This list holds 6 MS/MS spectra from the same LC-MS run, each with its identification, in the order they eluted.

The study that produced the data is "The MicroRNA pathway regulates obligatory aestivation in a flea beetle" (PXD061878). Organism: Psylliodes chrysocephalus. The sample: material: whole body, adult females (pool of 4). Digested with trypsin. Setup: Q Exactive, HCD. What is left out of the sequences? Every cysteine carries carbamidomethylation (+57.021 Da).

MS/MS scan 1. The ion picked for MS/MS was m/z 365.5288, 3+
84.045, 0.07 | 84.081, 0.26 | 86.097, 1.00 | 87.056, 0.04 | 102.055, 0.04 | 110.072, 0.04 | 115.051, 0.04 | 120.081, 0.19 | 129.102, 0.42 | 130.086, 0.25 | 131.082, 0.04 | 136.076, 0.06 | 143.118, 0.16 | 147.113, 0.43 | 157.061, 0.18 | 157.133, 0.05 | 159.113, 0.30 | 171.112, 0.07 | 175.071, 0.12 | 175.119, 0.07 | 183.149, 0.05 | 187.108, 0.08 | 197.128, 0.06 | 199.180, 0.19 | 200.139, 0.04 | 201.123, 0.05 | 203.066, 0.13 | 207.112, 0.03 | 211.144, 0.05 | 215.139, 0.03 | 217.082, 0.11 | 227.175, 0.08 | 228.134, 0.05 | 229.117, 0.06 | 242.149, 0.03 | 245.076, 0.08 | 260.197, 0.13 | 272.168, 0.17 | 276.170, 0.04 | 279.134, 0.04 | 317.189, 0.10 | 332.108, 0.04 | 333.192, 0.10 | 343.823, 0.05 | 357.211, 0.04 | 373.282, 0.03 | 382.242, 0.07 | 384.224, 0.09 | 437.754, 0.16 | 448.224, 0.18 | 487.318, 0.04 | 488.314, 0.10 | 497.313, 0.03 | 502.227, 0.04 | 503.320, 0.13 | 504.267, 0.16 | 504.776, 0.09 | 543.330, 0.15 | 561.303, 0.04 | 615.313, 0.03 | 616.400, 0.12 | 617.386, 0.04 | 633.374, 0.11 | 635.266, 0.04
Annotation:
| m/z | ion |
|---|---|
| 84.05 | E-H2O immonium |
| 84.08 | K-NH3 immonium |
| 86.10 | L/I immonium |
| 102.06 | E immonium |
| 120.08 | F immonium |
| 129.10 | y1-H2O+ |
| 130.09 | y1-NH3+ |
| 147.11 | y1+ |
| 175.07 | a2+ |
| 203.07 | b2+ |
| 260.20 | y2+ |
| 332.11 | b3+ |
| 357.21 | internal KDI |
| 373.28 | y3+ |
| 382.24 | y6++ |
| 437.75 | y7-H2O++ |
| 488.31 | y4+ |
| 504.27 | y8++ |
| 616.40 | y5+ |
Hits:
- SDEFKDIIK (prob. 0.99)
Bonds covered: 8 of 8 | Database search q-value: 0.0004 | Protein: fumarate hydratase (PSYICH_LOCUS5614, A0A9P0GC51) | Location: 214-222 | Species: Psylliodes chrysocephalus

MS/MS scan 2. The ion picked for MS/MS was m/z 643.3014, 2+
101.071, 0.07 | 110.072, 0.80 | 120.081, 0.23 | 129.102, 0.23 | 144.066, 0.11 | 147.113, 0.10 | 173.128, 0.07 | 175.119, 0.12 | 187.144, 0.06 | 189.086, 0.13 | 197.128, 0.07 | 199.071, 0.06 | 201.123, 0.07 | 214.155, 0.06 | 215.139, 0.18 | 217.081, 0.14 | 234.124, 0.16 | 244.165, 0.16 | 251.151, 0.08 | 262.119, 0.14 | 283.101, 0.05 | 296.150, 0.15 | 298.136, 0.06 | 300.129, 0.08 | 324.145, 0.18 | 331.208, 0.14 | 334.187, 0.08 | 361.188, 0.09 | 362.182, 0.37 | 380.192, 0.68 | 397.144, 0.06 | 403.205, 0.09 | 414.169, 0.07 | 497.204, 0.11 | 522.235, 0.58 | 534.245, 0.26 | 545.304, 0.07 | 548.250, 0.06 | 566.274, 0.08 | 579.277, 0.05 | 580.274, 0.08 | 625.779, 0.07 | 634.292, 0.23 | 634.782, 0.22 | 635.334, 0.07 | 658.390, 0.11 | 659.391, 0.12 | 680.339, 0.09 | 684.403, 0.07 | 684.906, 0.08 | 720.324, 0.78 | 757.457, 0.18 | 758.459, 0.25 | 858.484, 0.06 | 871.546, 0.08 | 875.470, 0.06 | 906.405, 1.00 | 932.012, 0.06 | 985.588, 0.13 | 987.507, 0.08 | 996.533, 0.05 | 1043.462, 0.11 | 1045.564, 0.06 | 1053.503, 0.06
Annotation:
| m/z | ion |
|---|---|
| 110.07 | H immonium |
| 175.12 | y1+ |
| 215.14 | a2+ |
| 251.15 | internal LH |
| 296.15 | internal HW-CO |
| 324.15 | internal HW |
| 362.18 | b3-H2O+ |
| 380.19 | b3+ |
| 403.21 | y3+ |
| 522.24 | y7++ |
| 534.25 | y4+ |
| 566.27 | b4+ |
| 634.29 | prec-H2O++ |
| 634.78 | prec-NH3++ |
| 720.32 | y5+ |
| 906.41 | y6+ |
| 1043.46 | y7+ |
Hits:
- ELHWWMNNR (prob. 0.99)
Bonds covered: 6 of 8 | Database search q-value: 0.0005 | Protein: Trehalase (PSYICH_LOCUS11942, A0A9P0D8G7) | Location: 251-259 | Species: Psylliodes chrysocephalus

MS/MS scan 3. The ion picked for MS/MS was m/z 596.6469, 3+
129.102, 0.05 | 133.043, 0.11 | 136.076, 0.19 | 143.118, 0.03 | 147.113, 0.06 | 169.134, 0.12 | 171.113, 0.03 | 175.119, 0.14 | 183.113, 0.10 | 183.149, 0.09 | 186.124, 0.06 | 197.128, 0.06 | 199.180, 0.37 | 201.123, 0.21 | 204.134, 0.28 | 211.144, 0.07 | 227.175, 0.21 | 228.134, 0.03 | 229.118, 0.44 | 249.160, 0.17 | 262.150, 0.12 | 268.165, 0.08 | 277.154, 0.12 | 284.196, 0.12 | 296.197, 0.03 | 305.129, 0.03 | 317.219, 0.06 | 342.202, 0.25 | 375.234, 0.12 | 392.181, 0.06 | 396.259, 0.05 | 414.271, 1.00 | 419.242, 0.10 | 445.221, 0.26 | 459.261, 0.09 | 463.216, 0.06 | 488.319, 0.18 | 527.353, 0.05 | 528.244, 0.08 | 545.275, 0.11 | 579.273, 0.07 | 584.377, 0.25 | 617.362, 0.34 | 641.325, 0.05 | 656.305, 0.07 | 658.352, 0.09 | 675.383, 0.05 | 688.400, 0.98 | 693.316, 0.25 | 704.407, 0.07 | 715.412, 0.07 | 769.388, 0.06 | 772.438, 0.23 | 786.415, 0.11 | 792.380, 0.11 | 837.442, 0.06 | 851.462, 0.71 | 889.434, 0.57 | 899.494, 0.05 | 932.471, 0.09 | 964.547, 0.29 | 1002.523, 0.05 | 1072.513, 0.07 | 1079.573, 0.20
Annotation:
| m/z | ion |
|---|---|
| 133.04 | C(cam) immonium |
| 136.08 | Y immonium |
| 143.12 | a2+ |
| 171.11 | b2+ |
| 175.12 | y1+ |
| 268.17 | b3+ |
| 419.24 | y3+ |
| 445.22 | y7++ |
| 528.24 | b5-NH3+ |
| 545.28 | b5+ |
| 579.27 | y4+ |
| 641.33 | b6-NH3+ |
| 658.35 | b6+ |
| 693.32 | y5+ |
| 769.39 | b7-NH3+ |
| 786.42 | b7+ |
| 792.38 | y6+ |
| 889.43 | y7+ |
| 899.49 | b8+ |
| 1002.52 | y8+ |
Hits:
- LGPNYLQLPVNCPFR (prob. 0.99)
Bonds covered: 11 of 14 | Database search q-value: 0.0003 | Protein: Catalase (PSYICH_LOCUS2330, A0A9P0CCJ7) | Location: 363-377 | Species: Psylliodes chrysocephalus
Probably co-isolated: LDLYAELLSR/2 at m/z 596.83, with b2+ 229.12, y2+ 262.15, b3+ 342.20, y3+ 375.23, y4+ 488.32, y5+ 617.36, y6+ 688.40, y7+ 851.46, y8+ 964.55, y9+ 1079.57

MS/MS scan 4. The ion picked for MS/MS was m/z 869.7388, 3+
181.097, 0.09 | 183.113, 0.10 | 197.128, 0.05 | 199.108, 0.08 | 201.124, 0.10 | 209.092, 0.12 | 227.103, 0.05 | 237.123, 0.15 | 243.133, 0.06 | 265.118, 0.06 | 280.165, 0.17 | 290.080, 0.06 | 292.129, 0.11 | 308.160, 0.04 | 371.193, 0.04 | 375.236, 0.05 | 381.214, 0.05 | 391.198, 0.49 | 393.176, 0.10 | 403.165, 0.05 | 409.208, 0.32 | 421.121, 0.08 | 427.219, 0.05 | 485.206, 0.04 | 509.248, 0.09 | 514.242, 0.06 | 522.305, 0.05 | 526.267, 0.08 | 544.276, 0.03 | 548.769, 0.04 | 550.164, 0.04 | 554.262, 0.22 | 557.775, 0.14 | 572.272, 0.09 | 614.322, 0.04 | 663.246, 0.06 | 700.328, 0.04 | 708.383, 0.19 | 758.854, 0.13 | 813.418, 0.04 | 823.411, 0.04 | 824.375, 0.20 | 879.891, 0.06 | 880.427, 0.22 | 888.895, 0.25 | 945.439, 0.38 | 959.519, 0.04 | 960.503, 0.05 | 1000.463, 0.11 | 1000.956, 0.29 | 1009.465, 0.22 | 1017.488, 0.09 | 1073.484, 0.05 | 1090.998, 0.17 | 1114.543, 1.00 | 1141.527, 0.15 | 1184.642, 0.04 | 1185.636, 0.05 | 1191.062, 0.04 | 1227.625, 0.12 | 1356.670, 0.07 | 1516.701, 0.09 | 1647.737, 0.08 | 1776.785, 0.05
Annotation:
| m/z | ion |
|---|---|
| 183.11 | internal VT-H2O |
| 197.13 | internal PV |
| 199.11 | a2+ |
| 201.12 | internal VT |
| 209.09 | b2-H2O+ |
| 227.10 | b2+ |
| 237.12 | internal TY-CO |
| 243.13 | internal LE |
| 265.12 | internal TY |
| 290.08 | internal CE |
| 292.13 | internal YQ |
| 308.16 | b3-H2O+ |
| 371.19 | internal QLE |
| 375.24 | y3+ |
| 393.18 | internal TYQ |
| 403.17 | internal CEL |
| 409.21 | b4-H2O+ |
| 421.12 | internal EMC |
| 427.22 | b4+ |
| 509.25 | y8++ |
| 522.31 | y4+ |
| 548.77 | y9-H2O++ |
| 550.16 | internal EMCE |
| 557.78 | y9++ |
| 572.27 | b5-H2O+ |
| 614.32 | y10++ |
| 700.33 | b6-H2O+ |
| 708.38 | y5+ |
| 758.85 | y12++ |
| 813.42 | b7-H2O+ |
| 823.41 | y6+ |
| 824.38 | y13++ |
| 879.89 | y14-H2O++ |
| 880.43 | y7+ |
| 888.90 | y14++ |
| 945.44 | y15++ |
| 1000.46 | y8-NH3+ |
| 1000.96 | y16-NH3++ |
| 1009.47 | y16++ |
| 1017.49 | y8+ |
| 1091.00 | y17++ |
| 1114.54 | y9+ |
| 1141.53 | y18++ |
| 1191.06 | y19++ |
| 1227.63 | y10+ |
| 1356.67 | y11+ |
| 1516.70 | y12+ |
| 1647.74 | y13+ |
| 1776.79 | y14+ |
Hits:
- EPVTYQLEMCELPHGDWFTVR (prob. 0.99)
Bonds covered: 17 of 20 | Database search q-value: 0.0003 | Protein: Obscurin (PSYICH_LOCUS8494, A0A9P0GFX6) | Location: 3088-3108 | Species: Psylliodes chrysocephalus

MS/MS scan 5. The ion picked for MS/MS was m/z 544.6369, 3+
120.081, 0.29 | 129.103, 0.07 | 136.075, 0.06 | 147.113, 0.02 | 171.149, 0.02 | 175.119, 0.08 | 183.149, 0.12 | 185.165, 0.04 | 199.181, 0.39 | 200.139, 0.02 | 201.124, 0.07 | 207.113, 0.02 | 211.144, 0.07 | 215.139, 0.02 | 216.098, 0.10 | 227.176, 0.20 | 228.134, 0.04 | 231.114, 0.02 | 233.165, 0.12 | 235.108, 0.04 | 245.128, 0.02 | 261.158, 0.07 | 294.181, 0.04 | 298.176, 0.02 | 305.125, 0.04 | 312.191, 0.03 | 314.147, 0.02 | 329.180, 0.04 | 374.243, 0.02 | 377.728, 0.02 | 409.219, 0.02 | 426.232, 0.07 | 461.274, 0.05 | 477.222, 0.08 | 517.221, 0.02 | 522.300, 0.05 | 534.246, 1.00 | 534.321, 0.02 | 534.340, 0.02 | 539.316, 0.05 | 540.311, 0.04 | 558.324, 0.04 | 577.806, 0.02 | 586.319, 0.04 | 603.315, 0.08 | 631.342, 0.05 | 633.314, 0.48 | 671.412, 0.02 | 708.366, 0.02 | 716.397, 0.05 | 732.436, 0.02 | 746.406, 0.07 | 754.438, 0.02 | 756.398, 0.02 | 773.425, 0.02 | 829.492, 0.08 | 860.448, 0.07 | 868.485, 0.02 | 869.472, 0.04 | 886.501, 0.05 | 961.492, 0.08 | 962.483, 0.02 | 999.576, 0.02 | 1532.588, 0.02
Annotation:
| m/z | ion |
|---|---|
| 120.08 | F immonium |
| 175.12 | y1+ |
| 183.15 | internal PI-CO |
| 199.18 | a2+ |
| 200.14 | internal NL-CO |
| 207.11 | internal FS-CO |
| 211.14 | internal PI |
| 215.14 | internal IT |
| 216.10 | internal TN |
| 227.18 | b2+ |
| 228.13 | internal NL |
| 233.17 | internal IF-CO |
| 235.11 | internal FS |
| 261.16 | internal IF |
| 294.18 | internal PIT-H2O |
| 298.18 | internal SPI |
| 312.19 | internal PIT |
| 329.18 | internal ITN |
| 374.24 | b3+ |
| 426.23 | internal PITN |
| 461.27 | b4+ |
| 477.22 | y4+ |
| 517.22 | y5-NH3+ |
| 534.25 | y5+ |
| 539.32 | internal PITNL |
| 540.31 | b5-H2O+ |
| 558.32 | b5+ |
| 577.81 | y11-NH3++ |
| 586.32 | y11++ |
| 633.31 | y6+ |
| 671.41 | b6+ |
| 746.41 | y7+ |
| 754.44 | b7-H2O+ |
| 860.45 | y8+ |
| 868.49 | b8-H2O+ |
| 869.47 | b8-NH3+ |
| 886.50 | b8+ |
| 961.49 | y9+ |
| 999.58 | b9+ |
Hits:
- LIFSPITNLVGGNMR (prob. 0.99)
Bonds covered: 11 of 14 | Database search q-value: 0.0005 | Protein: long-chain-fatty-acid--CoA ligase (PSYICH_LOCUS6098, A0A9P0CQP0) | Location: 431-445 | Species: Psylliodes chrysocephalus

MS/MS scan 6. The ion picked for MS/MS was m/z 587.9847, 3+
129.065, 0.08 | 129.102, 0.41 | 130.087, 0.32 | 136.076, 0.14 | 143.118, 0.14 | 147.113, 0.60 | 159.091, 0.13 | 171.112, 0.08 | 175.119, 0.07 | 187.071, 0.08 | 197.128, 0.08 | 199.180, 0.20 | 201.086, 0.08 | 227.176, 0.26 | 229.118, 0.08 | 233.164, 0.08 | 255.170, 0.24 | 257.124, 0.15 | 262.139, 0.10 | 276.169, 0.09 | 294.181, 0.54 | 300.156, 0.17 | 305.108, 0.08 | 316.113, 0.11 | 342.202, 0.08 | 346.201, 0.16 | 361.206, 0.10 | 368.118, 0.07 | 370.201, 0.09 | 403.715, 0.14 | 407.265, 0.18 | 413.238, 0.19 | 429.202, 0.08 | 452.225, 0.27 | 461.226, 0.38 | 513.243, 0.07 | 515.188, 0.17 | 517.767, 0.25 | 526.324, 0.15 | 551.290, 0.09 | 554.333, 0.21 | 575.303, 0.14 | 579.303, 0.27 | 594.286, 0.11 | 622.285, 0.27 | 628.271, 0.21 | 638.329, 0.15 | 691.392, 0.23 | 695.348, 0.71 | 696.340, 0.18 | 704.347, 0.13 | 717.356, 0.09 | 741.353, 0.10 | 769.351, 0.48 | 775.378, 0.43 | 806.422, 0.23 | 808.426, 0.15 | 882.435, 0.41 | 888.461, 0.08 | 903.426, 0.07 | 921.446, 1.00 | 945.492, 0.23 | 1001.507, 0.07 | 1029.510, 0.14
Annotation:
| m/z | ion |
|---|---|
| 136.08 | Y immonium |
| 175.12 | y1+ |
| 199.18 | a2+ |
| 227.18 | b2+ |
| 342.20 | b3+ |
| 413.24 | b4+ |
| 452.23 | y3+ |
| 526.32 | b5+ |
| 551.29 | y4+ |
| 638.33 | y5+ |
| 695.35 | y6+ |
| 808.43 | y7+ |
Hits:
- ILDALLGEEIGSVYNR (prob. 0.99)
Bonds covered: 10 of 15 | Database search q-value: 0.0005 | Protein: Ancient conserved domain protein 2 (PSYICH_LOCUS13405, A0A9P0DAV9) | Location: 455-470 | Species: Psylliodes chrysocephalus